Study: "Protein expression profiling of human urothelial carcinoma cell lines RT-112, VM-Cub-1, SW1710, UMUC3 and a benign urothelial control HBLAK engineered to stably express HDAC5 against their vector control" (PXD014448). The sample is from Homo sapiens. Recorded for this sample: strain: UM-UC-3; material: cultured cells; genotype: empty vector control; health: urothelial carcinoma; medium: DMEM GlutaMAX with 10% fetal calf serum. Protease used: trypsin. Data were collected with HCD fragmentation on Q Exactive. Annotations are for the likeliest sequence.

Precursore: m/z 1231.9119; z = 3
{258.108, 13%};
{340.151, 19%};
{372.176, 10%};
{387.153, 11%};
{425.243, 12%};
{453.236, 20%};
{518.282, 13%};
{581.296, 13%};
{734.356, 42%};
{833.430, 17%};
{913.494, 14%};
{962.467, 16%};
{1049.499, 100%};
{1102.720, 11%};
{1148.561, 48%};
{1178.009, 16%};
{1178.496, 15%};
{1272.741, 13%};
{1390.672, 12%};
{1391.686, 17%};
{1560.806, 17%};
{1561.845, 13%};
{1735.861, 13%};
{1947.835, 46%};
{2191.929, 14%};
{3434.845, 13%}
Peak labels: 518.28 = y4; 734.36 = y6; 833.43 = y7; 962.47 = y8; 1049.50 = y9; 1148.56 = y10; 1390.67 = y12; 1560.81 = y14; 340.15 = b3; 453.24 = b4; 581.30 = b5; 1947.84 = b16; 425.24 = a4; 258.11 = internal QE; 372.18 = internal EEI; 387.15 = internal QEE; 1391.69 = y12 13C
Match: (pyro)-QEVIQEEEEIIHEDNEWGIELVSEVSEEELK
Certainty: 0.90
Molecular formula: C160H245N37O63
Precursor error: +0.9 ppm
Matched intensity: 78%
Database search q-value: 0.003
Protein: Ubiquitin-like modifier-activating enzyme 5 (UBA5, Q9GZZ9)
Precursor neutral mass: 3692.714 Da